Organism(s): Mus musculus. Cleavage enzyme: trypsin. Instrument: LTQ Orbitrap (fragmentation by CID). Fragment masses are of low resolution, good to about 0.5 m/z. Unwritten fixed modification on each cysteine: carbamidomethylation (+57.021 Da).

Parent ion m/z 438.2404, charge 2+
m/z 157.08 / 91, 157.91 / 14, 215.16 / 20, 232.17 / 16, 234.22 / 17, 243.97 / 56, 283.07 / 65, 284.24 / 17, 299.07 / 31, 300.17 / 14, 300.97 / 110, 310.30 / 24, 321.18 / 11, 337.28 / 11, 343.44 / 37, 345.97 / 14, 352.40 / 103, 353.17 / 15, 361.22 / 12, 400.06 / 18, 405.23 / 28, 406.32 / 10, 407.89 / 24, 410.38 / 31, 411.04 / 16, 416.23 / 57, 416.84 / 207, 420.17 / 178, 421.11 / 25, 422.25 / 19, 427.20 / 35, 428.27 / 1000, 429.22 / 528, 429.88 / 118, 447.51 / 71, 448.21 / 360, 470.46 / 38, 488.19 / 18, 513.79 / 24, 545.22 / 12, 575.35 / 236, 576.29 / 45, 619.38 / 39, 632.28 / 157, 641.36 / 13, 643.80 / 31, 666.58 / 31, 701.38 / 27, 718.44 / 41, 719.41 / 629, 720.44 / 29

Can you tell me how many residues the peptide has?
It has 8 residues.

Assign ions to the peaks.
232.17 (y2), 428.27 (y4), 575.35 (y5), 632.28 (y6), 719.41 (y7), 157.08 (b1), 243.97 (b2), 300.97 (b3), 448.21 (b4), 283.07 (b3-H2O), 420.17 (a4), 576.29 (y5 isotope), 720.44 (y7 isotope)

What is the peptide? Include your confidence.
[Carbamyl]-ISGFPVGR
Confidence in the match: 90%
Other candidates: none found

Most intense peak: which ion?
Ion: y4. m/z: 428.27. Corresponds to the last 4 residues (PVGR), charge 1+.